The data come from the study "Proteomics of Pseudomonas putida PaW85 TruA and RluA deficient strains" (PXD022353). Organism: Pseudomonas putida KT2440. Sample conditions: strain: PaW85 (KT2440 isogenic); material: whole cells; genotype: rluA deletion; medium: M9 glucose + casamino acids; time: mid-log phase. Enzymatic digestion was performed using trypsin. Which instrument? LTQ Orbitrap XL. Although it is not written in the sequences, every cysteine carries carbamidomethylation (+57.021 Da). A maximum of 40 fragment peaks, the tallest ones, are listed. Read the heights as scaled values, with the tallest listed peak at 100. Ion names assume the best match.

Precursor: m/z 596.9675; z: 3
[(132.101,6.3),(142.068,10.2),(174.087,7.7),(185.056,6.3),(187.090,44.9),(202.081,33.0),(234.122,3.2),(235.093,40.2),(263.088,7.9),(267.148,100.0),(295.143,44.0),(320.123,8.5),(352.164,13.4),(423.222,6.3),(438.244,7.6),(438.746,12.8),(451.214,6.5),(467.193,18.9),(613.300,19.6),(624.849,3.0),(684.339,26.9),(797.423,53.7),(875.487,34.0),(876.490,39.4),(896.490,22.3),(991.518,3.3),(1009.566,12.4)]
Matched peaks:
235.09 → a2+
263.09 → b2+
613.30 → y6+
684.34 → y7+
797.42 → y8+
896.49 → y9+
1009.57 → y10+
Candidate: MMNFQQLVLASHNAGK
How sure: good
Mods: none
Share of listed intensity explained: 31%
Backbone bonds with an ion: 6 of 15
From protein: dITP/XTP pyrophosphatase (PP_5100, Q88CT0)
Residues: 1-16
Species: Pseudomonas putida
Neutral mass: 1787.881 Da